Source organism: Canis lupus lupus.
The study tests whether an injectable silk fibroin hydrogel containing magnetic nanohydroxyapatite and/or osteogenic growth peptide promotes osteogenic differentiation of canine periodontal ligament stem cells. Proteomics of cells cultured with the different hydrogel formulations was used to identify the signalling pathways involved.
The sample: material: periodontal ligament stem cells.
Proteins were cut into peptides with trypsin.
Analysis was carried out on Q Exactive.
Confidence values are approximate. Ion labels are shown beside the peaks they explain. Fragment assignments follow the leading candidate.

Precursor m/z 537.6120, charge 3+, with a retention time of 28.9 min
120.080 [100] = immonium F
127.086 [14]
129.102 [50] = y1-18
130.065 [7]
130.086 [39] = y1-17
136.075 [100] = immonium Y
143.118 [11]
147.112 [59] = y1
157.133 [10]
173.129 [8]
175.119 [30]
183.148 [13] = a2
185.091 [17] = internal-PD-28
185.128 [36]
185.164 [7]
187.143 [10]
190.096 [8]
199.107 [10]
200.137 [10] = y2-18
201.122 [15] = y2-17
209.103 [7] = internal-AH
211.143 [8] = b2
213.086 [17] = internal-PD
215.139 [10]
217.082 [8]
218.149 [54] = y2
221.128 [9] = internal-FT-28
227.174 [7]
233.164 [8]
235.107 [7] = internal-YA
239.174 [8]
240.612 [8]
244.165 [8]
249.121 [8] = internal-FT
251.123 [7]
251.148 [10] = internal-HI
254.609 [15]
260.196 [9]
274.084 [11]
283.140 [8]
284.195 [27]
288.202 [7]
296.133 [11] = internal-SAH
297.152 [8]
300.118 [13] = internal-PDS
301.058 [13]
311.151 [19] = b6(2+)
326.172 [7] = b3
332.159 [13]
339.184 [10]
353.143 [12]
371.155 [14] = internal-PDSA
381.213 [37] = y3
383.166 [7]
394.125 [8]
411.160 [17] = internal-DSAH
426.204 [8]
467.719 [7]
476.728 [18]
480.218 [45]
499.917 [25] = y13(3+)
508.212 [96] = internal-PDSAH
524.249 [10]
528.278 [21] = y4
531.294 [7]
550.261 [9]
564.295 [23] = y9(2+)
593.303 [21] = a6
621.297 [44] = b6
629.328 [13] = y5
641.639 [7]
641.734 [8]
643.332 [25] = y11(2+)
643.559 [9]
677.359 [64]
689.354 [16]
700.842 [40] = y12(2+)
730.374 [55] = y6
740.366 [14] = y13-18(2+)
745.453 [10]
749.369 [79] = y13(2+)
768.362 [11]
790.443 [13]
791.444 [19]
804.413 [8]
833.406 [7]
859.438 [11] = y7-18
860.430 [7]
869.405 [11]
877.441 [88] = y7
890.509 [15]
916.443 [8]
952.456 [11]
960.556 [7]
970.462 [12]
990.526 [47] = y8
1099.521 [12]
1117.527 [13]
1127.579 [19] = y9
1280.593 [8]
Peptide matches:
  IPDSAHIFTTFYAK 99%
Theoretical neutral mass: 1609.8140 Da
Error: +0.1 ppm
Share of listed intensity explained: 63%
Cleavages seen: 12 of 13
Neutral mass: 1609.814 Da
Residues the ladder does not order: S4-A5